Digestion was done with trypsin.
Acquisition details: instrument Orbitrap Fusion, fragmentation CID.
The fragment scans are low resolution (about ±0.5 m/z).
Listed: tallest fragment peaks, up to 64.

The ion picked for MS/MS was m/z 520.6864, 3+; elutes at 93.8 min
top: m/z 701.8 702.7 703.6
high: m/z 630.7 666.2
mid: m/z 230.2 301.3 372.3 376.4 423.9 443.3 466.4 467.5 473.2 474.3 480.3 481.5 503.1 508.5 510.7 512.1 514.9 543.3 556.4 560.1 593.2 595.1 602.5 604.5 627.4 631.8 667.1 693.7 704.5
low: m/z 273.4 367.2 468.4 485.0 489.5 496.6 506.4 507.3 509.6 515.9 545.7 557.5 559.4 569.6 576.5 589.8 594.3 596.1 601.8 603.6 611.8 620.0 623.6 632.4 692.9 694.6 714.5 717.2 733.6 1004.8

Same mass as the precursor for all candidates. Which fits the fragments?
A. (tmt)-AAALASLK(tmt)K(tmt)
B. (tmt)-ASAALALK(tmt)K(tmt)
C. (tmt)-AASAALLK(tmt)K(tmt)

Final answer: A, (tmt)-AAALASLK(tmt)K(tmt). b and y ions with a match: 17 for A, 9 for B and 13 for C.

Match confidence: 0.99
Interpreted peaks: 630.7 y8++; 593.2 b8++; 595.1 y7++; 556.4 b4; 467.5 y4++; 514.9 parent-H2O+++; 376.4 y1; 503.1 y5++; 301.3 b1; 372.3 b2; 627.4 b5; 443.3 b3; 559.4 y6++; 733.6 y2; 714.5 b6; 557.5 b4 M+1; 273.4 a1; 1004.8 y5